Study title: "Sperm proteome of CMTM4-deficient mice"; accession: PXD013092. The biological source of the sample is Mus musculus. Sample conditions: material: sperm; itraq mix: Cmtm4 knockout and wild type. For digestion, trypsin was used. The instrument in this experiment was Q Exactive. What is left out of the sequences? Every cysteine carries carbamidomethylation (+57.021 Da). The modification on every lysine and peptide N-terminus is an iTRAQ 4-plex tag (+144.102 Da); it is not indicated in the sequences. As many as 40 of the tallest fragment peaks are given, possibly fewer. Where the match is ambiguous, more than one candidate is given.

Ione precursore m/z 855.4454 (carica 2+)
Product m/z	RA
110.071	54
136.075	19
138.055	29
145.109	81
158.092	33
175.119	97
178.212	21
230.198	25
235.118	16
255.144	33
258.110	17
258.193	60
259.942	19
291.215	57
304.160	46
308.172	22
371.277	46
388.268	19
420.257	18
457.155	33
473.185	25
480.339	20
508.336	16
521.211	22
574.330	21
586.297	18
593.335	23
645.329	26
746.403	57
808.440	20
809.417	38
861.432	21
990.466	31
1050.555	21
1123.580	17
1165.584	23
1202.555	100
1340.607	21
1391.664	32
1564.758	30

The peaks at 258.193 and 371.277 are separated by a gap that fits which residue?
That is a gap of 113.084, so it matches leucine or isoleucine (L/I) (residue mass 113.084).

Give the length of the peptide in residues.
A total of 13 residues.

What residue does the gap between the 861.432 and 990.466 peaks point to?
Peak-to-peak difference 129.034; matches glutamate (E), residue mass 129.043.

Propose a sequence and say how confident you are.
LIHPDEDISLEER
Estimated probability: 0.99

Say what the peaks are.
y1 (175.12) | y2 (304.16) | y6 (746.40) | y7 (861.43) | y8 (990.47) | y10 (1202.56) | b1 (258.19) | b2 (371.28) | b3 (508.34) | y1-NH3 (158.09) | a1 (230.20) | a3 (480.34) | int HP (235.12) | int PDED (457.16) | int DEDI (473.19) | imm(H) (110.07) | intact tag (145.11)